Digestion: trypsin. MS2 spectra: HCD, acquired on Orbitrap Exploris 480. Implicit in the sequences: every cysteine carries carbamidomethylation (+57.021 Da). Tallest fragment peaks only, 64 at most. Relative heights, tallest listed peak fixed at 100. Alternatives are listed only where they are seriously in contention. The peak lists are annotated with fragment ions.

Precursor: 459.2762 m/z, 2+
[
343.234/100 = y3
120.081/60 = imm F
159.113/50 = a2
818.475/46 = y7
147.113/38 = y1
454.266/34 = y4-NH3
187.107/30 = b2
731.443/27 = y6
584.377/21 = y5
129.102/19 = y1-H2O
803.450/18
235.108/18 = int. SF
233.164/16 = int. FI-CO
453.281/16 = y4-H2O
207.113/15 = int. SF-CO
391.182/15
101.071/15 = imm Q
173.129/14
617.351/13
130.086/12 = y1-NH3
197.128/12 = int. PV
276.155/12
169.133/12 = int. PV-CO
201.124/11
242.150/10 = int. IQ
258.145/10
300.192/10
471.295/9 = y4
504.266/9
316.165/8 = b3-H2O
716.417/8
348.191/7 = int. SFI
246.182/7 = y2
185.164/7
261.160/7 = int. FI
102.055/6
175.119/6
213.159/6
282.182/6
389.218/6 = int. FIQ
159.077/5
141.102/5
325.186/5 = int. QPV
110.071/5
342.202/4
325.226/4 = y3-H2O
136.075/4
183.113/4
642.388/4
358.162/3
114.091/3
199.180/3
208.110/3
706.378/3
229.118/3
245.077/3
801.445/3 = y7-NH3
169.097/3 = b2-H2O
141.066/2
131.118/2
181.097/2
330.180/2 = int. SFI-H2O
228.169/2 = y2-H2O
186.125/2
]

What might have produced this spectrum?
1) VSFIQPVK - near certain

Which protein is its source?
Glutamate synthase [NADPH] large chain (gltB, Q1LI91), residues 1354 to 1361.